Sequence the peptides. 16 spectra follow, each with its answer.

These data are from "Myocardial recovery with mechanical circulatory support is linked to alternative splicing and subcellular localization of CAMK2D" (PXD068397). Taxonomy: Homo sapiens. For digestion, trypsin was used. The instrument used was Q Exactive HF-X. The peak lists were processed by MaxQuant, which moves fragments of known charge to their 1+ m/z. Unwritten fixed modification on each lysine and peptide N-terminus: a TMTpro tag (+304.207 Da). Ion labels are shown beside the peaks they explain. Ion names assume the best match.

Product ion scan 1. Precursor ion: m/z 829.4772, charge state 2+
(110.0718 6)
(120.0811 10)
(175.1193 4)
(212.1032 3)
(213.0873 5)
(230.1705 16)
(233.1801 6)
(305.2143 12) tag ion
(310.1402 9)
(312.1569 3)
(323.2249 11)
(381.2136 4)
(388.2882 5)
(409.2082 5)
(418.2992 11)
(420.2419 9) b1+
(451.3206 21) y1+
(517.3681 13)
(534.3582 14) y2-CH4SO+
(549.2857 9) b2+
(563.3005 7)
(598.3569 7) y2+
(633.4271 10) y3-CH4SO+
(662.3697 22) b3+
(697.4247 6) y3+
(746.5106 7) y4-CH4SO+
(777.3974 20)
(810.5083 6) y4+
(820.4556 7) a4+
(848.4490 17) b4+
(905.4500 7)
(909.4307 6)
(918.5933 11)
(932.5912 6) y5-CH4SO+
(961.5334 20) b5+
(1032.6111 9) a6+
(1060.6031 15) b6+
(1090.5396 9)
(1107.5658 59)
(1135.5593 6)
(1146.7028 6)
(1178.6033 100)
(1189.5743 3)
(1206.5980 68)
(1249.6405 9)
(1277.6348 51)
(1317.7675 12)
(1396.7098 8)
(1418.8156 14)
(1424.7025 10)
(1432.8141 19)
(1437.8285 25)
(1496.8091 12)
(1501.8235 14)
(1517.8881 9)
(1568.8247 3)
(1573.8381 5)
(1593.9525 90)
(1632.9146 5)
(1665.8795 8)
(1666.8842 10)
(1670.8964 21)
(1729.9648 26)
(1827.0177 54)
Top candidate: DELWLVM[Oxidation]K, highly likely, 90%
PTMs: oxidation on M7 | Elemental formula: C64[13C]14H126N12[15N]4O20S | Residues the ladder does not order: none

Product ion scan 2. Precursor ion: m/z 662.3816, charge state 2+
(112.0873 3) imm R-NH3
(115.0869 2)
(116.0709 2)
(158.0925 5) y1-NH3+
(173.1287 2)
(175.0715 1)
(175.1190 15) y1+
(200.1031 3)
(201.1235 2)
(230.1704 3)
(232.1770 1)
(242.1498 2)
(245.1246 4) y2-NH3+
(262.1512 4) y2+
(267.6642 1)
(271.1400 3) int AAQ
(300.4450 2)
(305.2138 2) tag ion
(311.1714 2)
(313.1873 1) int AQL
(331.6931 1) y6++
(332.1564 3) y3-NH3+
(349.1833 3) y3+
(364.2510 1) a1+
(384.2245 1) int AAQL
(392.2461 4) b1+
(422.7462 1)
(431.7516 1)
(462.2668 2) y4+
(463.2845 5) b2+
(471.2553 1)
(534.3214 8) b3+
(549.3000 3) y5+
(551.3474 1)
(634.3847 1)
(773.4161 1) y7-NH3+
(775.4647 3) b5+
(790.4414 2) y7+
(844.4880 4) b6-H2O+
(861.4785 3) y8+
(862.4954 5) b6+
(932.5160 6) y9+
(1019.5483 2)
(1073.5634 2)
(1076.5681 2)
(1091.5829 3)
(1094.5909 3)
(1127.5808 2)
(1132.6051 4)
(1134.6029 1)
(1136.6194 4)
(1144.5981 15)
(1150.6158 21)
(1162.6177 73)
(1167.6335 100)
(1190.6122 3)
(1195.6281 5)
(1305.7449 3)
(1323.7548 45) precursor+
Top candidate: SAAQLSLSSR, almost certain, 99%
PTMs: only the fixed ones | Elemental formula: C49[13C]7H99N15[15N]2O19 | Residues the ladder does not order: none

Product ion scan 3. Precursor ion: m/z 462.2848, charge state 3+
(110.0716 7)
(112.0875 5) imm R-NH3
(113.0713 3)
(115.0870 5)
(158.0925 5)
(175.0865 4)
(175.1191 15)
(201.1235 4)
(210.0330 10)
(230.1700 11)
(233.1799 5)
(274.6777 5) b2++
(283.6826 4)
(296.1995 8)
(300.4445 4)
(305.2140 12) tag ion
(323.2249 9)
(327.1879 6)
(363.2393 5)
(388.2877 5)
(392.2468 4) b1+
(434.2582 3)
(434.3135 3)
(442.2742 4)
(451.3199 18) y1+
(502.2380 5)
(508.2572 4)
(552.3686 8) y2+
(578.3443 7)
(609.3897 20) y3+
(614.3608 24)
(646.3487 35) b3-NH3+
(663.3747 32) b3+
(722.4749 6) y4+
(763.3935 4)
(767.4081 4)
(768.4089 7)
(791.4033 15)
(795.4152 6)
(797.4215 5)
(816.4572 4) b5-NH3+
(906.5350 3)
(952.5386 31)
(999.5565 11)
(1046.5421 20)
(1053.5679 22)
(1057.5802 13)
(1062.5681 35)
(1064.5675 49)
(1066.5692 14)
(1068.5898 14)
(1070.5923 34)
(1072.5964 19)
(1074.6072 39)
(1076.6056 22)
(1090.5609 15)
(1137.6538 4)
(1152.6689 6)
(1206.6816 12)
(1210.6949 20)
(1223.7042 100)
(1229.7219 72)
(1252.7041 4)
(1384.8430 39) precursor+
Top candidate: SRDIGTK, highly likely, 90%
PTMs: only the fixed ones | Elemental formula: C47[13C]14H107N13[15N]4O18 | Residues the ladder does not order: none

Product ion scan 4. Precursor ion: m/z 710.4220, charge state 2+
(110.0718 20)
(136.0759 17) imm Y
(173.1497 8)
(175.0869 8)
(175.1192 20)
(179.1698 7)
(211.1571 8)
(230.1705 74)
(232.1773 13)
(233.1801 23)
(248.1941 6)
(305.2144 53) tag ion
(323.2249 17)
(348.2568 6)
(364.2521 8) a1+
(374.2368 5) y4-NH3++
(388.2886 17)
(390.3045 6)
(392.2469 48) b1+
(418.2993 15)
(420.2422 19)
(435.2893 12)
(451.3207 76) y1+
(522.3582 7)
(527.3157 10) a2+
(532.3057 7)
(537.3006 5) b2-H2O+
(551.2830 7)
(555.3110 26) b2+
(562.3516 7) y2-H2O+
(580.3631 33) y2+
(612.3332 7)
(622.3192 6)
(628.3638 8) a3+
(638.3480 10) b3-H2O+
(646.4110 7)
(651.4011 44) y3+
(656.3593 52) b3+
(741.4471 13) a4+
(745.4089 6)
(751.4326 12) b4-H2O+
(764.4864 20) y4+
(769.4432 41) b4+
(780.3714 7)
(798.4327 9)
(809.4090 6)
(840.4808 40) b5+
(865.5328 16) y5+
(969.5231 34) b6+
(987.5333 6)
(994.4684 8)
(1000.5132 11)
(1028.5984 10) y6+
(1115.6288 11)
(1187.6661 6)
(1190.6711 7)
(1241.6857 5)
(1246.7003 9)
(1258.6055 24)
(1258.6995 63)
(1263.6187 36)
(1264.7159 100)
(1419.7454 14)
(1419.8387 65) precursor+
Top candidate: SYTLAEK, almost certain, 99%
PTMs: only the fixed ones | Elemental formula: C52[13C]14H108N10[15N]4O19 | Residues the ladder does not order: none

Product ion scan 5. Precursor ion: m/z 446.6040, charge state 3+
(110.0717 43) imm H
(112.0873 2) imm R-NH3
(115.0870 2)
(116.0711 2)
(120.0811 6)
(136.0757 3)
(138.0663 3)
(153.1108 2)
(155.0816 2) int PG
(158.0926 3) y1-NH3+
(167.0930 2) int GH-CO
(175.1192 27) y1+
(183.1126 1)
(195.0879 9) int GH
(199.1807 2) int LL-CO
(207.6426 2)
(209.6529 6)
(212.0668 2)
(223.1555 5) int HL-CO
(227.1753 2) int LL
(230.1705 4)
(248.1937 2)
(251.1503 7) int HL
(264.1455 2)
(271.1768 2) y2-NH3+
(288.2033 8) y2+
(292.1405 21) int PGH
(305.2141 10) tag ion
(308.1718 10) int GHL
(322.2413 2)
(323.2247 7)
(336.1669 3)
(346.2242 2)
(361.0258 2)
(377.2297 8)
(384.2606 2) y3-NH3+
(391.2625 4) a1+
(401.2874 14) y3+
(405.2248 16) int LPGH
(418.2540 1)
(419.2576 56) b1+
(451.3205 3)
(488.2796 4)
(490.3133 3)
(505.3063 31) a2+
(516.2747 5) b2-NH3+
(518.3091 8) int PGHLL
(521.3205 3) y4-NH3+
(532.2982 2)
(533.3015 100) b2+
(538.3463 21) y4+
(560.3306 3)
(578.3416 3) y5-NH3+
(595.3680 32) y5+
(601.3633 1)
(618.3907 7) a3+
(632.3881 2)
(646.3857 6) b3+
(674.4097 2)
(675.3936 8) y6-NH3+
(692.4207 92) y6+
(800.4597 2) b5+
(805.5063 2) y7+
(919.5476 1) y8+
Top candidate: NNLPGHLLR, almost certain, 99%
PTMs: only the fixed ones | Elemental formula: C53[13C]7H101N17[15N]2O15 | Residues the ladder does not order: none

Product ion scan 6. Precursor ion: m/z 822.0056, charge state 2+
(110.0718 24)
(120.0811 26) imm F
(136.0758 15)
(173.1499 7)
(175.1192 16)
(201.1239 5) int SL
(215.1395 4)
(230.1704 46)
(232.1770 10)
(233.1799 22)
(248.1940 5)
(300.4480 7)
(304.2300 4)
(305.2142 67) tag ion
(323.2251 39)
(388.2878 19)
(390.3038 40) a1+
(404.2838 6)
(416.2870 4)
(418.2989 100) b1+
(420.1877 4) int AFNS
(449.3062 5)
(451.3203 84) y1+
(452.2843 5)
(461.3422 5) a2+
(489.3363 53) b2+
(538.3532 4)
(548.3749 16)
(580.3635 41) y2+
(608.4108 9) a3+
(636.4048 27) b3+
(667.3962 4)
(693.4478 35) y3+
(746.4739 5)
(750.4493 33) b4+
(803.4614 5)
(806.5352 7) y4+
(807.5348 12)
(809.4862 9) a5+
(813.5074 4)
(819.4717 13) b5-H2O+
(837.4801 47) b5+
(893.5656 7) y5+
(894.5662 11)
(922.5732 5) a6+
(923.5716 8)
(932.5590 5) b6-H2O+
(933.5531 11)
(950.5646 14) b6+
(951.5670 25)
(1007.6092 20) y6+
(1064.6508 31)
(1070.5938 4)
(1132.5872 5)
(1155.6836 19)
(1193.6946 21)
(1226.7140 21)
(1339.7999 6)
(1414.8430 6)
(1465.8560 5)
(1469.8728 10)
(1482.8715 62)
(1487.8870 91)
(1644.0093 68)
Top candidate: LAFNSLLEK, almost certain, 99%
PTMs: only the fixed ones | Elemental formula: C64[13C]14H129N13[15N]4O20 | Residues the ladder does not order: none

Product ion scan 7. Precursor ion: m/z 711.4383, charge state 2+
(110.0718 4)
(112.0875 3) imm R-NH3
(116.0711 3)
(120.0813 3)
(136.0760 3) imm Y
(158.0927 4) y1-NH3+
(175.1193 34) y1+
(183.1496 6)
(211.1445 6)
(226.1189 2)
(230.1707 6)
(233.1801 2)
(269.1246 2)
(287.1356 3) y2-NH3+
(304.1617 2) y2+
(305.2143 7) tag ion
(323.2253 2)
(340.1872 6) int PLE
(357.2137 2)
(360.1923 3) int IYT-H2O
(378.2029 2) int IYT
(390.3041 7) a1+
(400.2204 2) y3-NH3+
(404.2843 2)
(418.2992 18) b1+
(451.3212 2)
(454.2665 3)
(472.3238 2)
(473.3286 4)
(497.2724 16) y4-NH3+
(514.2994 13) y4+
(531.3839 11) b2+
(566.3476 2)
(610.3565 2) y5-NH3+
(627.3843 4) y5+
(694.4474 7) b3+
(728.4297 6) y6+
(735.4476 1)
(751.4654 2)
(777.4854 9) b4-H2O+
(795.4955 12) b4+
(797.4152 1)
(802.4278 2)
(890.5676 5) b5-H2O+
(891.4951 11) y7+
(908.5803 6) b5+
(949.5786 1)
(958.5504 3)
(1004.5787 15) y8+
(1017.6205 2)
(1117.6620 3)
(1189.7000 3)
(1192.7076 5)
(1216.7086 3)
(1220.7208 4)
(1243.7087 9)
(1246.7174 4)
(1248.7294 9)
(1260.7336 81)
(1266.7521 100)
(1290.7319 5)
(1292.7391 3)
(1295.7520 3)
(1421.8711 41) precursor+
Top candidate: LIYTLPLER, almost certain, 99%
PTMs: only the fixed ones | Elemental formula: C61[13C]7H113N13[15N]2O17 | Residues the ladder does not order: P6-L7

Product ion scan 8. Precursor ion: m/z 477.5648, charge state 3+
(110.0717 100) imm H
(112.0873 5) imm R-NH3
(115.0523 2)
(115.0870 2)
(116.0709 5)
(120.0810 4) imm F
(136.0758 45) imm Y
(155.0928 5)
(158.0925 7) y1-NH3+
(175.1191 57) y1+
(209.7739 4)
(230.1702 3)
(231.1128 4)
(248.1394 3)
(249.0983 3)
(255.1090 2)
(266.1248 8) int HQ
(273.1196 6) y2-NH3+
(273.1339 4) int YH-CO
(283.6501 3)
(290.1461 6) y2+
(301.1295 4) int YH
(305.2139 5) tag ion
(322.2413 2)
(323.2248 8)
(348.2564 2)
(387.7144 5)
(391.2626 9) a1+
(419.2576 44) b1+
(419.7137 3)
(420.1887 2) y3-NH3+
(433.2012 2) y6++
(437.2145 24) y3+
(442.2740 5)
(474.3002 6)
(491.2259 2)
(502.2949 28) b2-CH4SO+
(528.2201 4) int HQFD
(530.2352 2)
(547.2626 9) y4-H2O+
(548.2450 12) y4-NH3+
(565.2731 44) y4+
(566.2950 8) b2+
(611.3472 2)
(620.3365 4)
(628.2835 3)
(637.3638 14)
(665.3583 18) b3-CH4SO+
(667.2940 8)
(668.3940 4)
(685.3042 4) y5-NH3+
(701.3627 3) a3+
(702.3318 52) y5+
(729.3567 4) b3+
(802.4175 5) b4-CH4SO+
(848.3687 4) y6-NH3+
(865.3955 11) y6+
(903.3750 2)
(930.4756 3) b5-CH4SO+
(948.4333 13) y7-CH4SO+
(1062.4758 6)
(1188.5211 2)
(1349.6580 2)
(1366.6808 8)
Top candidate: NM[Oxidation]YHQFDR, almost certain, 99%
PTMs: oxidation on M2 | Elemental formula: C56[13C]7H92N16[15N]2O18S | Residues the ladder does not order: none

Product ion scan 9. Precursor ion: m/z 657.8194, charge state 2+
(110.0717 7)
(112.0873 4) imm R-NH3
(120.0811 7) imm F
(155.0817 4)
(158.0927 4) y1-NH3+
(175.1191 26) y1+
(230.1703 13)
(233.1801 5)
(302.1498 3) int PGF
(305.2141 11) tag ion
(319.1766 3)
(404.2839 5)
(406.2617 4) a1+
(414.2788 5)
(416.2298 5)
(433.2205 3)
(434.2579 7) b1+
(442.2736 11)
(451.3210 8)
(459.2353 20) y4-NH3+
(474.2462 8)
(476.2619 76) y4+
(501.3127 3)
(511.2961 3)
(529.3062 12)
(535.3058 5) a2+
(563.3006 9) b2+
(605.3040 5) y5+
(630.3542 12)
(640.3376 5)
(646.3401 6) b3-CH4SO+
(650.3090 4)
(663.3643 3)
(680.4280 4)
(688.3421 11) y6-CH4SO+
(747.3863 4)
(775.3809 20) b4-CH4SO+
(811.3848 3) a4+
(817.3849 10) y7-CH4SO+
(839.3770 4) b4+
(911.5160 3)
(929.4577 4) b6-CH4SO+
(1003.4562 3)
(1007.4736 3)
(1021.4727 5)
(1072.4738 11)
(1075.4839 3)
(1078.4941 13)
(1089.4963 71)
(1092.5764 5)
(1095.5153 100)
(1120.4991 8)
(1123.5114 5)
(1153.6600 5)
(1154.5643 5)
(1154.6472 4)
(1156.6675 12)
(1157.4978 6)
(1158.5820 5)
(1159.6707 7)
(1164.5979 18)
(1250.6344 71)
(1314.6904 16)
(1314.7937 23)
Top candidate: EEM[Oxidation]EPGFR, almost certain, 99%
PTMs: oxidation on M3 | Elemental formula: C50[13C]7H88N12[15N]2O19S | Residues the ladder does not order: P5-F7

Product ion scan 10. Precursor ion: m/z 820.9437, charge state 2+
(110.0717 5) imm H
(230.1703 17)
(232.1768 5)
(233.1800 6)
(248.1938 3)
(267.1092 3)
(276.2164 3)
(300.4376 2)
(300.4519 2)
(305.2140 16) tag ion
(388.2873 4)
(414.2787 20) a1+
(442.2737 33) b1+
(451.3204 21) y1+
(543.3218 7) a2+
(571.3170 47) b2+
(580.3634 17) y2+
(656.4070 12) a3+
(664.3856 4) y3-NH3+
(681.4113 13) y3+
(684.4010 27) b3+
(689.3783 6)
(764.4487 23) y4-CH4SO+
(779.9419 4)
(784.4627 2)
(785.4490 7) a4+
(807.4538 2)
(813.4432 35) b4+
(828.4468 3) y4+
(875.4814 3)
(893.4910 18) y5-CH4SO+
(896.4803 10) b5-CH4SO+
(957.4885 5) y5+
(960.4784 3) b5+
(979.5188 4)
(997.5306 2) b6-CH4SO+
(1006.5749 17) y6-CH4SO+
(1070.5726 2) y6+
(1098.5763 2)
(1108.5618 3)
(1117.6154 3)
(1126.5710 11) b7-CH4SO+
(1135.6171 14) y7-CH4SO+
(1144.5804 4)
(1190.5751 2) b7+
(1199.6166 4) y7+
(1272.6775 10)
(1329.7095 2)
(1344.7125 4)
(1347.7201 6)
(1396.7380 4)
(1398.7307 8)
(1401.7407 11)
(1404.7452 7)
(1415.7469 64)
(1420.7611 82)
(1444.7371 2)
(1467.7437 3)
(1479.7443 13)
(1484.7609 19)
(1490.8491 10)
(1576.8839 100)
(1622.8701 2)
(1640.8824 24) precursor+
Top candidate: HEIEM[Oxidation]TEK, almost certain, 99%
PTMs: oxidation on M5 | Elemental formula: C58[13C]14H119N13[15N]4O23S | Residues the ladder does not order: none

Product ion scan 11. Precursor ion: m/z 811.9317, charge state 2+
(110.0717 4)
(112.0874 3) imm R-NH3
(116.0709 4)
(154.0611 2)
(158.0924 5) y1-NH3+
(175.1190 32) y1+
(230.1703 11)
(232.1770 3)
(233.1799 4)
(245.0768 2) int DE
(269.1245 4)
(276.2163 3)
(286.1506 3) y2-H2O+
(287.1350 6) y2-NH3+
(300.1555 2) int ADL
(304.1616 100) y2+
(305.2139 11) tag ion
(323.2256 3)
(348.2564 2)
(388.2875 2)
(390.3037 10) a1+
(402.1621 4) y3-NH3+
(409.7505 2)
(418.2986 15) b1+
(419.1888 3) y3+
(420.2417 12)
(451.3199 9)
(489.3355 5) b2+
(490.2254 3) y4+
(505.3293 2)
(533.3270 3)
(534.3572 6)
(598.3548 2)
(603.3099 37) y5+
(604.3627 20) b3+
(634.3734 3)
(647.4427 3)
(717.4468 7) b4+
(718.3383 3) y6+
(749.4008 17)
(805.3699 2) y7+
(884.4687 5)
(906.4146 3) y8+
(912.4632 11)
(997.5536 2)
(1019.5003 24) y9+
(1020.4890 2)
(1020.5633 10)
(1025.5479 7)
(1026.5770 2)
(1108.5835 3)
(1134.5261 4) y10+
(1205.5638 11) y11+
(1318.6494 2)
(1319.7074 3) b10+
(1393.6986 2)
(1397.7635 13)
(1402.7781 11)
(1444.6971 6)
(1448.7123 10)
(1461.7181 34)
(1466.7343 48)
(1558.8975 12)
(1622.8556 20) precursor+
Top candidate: IADLTSDLADER, almost certain, 99%
PTMs: only the fixed ones | Elemental formula: C62[13C]7H116N16[15N]2O26 | Residues the ladder does not order: none

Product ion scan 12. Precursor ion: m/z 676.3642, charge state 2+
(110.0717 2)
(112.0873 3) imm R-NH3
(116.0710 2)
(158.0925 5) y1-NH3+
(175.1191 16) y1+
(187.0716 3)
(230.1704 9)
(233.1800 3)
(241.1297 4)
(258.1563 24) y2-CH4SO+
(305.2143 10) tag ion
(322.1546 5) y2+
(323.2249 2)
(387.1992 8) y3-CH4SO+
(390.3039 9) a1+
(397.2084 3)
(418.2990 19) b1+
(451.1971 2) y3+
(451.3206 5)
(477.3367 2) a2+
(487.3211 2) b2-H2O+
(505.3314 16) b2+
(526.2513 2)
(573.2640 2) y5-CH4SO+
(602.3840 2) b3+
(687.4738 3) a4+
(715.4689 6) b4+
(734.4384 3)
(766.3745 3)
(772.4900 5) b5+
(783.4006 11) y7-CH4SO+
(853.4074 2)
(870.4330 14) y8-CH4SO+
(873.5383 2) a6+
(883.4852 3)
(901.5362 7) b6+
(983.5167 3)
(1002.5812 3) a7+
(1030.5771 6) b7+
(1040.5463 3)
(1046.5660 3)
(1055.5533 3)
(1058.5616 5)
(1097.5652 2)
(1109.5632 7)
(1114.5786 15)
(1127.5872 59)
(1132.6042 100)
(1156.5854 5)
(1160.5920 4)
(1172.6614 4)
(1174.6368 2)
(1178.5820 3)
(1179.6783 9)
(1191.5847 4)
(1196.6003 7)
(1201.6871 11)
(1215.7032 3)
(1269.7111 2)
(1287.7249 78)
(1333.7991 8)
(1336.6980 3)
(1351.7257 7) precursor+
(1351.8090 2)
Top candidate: LSPLGEEM[Oxidation]R, almost certain, 99%
PTMs: oxidation on M8 | Elemental formula: C51[13C]7H99N13[15N]2O19S | Residues the ladder does not order: none

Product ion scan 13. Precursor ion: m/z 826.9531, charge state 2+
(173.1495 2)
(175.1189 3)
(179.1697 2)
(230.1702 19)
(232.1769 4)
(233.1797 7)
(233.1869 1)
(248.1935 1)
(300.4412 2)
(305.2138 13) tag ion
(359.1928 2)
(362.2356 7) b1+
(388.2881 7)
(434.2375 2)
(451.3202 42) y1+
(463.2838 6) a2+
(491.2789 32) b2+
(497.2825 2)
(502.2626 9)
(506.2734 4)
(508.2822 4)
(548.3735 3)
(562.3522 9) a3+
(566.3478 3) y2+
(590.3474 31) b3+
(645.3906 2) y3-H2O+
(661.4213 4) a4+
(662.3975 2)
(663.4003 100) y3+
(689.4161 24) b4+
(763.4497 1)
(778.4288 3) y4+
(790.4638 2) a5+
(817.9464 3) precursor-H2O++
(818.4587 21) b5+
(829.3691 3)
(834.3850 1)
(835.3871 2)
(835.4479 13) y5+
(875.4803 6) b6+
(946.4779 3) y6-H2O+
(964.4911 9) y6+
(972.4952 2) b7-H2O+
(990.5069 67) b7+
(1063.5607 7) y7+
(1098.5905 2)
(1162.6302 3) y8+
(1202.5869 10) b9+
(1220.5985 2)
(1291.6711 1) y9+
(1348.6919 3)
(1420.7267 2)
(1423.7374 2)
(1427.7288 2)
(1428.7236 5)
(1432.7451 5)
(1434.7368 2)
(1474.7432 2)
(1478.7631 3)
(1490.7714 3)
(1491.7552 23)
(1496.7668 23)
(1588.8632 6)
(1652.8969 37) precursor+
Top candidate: GEVVEGDPDK, almost certain, 99%
PTMs: only the fixed ones | Elemental formula: C59[13C]14H119N13[15N]4O25 | Residues the ladder does not order: none

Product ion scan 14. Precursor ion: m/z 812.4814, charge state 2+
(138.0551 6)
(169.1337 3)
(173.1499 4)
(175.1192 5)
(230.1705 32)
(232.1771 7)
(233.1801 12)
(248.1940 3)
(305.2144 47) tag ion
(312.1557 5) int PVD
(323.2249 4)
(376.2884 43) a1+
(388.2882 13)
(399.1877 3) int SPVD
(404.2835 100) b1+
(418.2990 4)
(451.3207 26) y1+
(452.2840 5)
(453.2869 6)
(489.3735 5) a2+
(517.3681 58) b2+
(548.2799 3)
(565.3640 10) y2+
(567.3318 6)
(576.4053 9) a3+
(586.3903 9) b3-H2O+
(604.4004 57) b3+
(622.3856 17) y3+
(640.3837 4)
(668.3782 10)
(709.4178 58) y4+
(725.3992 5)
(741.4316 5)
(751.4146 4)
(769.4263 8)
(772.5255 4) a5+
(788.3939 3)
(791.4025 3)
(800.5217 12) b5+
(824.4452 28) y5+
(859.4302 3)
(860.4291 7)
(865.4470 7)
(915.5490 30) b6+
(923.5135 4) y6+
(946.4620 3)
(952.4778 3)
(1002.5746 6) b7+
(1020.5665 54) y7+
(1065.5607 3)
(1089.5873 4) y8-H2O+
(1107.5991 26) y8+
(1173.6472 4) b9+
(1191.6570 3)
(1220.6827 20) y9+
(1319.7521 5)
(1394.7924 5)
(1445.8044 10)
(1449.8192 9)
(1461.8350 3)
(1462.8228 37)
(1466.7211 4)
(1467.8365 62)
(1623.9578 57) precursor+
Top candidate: VLSPVDSGNK, almost certain, 99%
PTMs: only the fixed ones | Elemental formula: C59[13C]14H124N14[15N]4O22 | Residues the ladder does not order: none

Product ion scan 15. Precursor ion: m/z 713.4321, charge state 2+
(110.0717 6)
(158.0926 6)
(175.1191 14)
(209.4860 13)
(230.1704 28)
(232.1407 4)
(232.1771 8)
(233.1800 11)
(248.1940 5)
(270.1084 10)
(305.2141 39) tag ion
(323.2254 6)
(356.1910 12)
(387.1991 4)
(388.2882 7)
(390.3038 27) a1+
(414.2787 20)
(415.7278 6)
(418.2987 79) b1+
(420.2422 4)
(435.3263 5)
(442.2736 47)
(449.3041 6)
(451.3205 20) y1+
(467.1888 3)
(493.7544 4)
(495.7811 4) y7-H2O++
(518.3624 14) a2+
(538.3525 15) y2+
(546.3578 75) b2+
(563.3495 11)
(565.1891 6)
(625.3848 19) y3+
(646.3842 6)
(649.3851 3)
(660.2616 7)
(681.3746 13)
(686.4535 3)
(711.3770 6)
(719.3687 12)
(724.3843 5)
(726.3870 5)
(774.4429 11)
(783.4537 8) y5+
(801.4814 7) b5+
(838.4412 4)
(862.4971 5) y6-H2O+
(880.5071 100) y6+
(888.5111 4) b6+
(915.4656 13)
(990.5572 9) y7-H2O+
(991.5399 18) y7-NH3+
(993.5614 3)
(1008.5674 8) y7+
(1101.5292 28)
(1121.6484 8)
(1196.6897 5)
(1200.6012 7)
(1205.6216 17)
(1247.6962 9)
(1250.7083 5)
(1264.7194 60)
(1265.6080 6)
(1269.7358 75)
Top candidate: LQPASSSK, almost certain, 99%
PTMs: only the fixed ones | Elemental formula: C50[13C]14H110N12[15N]4O19 | Residues the ladder does not order: A4-S5

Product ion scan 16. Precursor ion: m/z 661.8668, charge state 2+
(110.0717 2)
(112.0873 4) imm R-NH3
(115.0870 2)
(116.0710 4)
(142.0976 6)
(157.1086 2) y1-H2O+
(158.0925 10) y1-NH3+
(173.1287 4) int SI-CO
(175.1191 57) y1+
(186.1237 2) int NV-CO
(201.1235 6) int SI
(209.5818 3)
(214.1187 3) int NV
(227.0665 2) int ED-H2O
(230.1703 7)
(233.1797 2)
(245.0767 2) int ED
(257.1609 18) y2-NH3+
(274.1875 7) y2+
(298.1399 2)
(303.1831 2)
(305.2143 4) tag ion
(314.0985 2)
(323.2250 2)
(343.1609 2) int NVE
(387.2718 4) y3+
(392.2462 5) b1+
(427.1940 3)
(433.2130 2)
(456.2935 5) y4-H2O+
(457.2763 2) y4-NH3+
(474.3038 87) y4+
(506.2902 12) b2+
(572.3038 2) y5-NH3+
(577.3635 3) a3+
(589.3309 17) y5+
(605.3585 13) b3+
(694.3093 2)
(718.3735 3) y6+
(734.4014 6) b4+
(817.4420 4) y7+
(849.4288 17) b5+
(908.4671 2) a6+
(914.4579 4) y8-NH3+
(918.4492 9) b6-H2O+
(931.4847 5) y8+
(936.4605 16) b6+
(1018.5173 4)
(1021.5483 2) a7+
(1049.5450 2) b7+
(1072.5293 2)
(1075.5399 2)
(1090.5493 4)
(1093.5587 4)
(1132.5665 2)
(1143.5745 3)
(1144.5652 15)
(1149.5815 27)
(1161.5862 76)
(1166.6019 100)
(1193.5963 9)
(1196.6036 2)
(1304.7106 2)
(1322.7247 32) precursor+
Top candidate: SNVEDSIVR, almost certain, 99%
PTMs: only the fixed ones | Elemental formula: C49[13C]7H96N14[15N]2O20 | Residues the ladder does not order: none